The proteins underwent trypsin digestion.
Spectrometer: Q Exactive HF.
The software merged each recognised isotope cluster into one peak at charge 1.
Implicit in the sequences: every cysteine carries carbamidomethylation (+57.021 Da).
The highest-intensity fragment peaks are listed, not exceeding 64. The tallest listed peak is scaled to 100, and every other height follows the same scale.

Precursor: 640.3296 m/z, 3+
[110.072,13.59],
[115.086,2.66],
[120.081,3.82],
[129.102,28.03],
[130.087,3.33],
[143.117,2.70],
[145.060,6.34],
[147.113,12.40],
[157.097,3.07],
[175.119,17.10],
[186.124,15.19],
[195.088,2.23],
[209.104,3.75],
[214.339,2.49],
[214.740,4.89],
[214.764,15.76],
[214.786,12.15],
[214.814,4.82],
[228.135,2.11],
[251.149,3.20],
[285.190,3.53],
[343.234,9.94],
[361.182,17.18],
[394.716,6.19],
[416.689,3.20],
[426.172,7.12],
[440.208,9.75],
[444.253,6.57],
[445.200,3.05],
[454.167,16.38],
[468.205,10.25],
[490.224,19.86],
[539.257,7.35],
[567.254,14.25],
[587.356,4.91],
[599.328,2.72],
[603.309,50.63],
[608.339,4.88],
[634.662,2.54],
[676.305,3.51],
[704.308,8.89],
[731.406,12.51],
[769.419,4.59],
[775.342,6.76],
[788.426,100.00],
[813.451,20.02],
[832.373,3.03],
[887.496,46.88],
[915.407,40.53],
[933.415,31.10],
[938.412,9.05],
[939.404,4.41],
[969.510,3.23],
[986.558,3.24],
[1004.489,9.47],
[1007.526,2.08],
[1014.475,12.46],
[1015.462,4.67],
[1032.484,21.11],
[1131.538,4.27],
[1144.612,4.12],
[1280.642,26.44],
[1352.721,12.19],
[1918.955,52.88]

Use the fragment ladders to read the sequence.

For the precursor at m/z 640.3296 in charge state 3+, the neutral mass is 1917.967 Da.

From the C-terminus, the y series, with water plus one proton (19.018) as its origin:
y1 175.119: +156.101 = R
y ion 361.182: +186.063 = a gap that may be W, or A + D, or E + G (this step gives no order)
y ion 490.224: +129.042 = E
y ion 603.309: +113.085 = L/I
y ion 731.406: +128.097 = K
y ion 788.426: +57.020 = G
y ion 887.496: +99.070 = V
y ion 986.558: +99.062 = V
y ion 1144.612: +158.054 = a gap that may be A + S, or G + T (this step gives no order)
y ion 1352.721: +208.109 = a gap that may be A + H (this step gives no order)
The last y ion falls 566.25 short of MH+, which corresponds to a gap of unknown composition

b series, reading in from the N-terminus, initial value a proton (1.007):
b2 145.060: +144.053 = a gap that may be G + S (this step gives no order)
b ion 454.167: +309.107 = a gap of unknown composition
b ion 567.254: +113.087 = L/I
b ion 704.308: +137.054 = H
b ion 775.342: +71.034 = A
b ion 832.373: +57.031 = G
b ion 933.415: +101.042 = T
b ion 1032.484: +99.069 = V
b ion 1131.538: +99.054 = V

That gives [144.053][309.107]LHAGTVVGKLE[186.063]R; these steps do not settle the rest. I and L are not distinguished.

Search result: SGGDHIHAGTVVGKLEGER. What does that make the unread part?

SG accounts for the 144.053 gap (calc. 144.053).
GDH accounts for the 309.107 gap (calc. 309.107).
GE accounts for the 186.063 gap (calc. 186.064).
The peptide's calculated mass is 1917.966 Da.

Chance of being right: 99%
Fragment matches:
ion	m/z
y7	788.43
y5	603.31
y8	887.50
b10-H2O	915.41
b10	933.42
internal VG-CO	129.10
b11	1032.48
y4	490.22
y3	361.18
y1	175.12
b5	454.17
internal GK	186.12
b6	567.25
immonium H	110.07
y6	731.41
b11-H2O	1014.48
y13	1352.72
a11	1004.49
b7	704.31
a6	539.26
a5	426.17
b8	775.34
y8^2+	444.25
b2	145.06
y7^2+	394.72
y12^2+	608.34
b12	1131.54
y11	1144.61
internal HA	209.10
internal VGK	285.19
y9	986.56
b9^2+	416.69
internal HI	251.15
internal VG	157.10
b9	832.37
y12-H2O^2+	599.33
prec-NH3^3+	634.66